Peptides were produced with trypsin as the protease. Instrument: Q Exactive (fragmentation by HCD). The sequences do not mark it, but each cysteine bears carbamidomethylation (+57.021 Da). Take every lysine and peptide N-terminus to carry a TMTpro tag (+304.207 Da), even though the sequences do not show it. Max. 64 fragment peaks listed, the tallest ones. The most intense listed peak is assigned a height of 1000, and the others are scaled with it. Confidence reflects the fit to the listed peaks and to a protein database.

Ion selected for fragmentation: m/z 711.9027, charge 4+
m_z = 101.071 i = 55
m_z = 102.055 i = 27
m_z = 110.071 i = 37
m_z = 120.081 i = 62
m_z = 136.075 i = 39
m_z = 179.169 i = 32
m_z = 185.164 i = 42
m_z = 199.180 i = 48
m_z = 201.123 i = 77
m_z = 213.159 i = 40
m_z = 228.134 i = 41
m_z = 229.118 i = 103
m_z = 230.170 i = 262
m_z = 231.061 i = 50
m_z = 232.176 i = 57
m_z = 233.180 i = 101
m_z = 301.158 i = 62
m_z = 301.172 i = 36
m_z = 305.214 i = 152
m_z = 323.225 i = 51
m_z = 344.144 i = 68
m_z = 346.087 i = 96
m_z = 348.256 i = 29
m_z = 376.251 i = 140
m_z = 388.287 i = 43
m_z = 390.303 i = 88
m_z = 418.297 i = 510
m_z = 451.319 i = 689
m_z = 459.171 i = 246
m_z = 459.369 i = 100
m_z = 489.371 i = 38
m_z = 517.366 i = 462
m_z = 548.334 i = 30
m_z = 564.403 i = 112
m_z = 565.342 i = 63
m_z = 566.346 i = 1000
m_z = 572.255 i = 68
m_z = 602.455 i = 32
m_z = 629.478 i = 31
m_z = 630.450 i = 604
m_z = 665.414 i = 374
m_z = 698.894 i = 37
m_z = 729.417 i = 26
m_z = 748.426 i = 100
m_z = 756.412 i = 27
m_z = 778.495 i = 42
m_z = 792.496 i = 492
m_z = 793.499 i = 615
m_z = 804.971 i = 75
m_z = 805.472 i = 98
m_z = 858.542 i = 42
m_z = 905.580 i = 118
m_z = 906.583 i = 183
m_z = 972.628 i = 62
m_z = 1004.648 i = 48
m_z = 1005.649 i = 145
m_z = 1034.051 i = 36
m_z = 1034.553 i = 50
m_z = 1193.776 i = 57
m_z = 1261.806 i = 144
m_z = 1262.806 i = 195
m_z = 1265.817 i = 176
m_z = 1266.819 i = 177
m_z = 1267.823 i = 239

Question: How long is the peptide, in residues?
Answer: It has 21 residues.

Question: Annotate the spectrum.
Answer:
* 101.071 = immonium Q
* 305.214 = intact tag
* 344.144 = internal LDD
* 346.087 = internal DDD
* 348.256 = a1
* 376.251 = b1
* 451.319 = y1
* 459.171 = internal LDDD
* 548.334 = b8^2
* 566.346 = y2
* 665.414 = y3
* 698.894 = b11^2
* 729.417 = b5
* 748.426 = b12^2
* 778.495 = y4
* 804.971 = b13^2
* 805.472 = b13^2 iso1
* 1034.051 = b17^2
* 1034.553 = b17^2 iso1

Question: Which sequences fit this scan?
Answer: APAGQLPRSVDVILDDDLVDK
Estimated probability: 99%
Could also be: none

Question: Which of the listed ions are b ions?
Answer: b1, b5, b8, b11, b12, b13 and b17.

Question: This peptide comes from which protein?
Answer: DNA replication licensing factor MCM3 (MCM3, P25205), residues 208 to 228.

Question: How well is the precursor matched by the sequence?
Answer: m/z (calc) = 711.9045; error = -2.6 ppm.

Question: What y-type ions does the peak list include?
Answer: y1, y2, y3 and y4.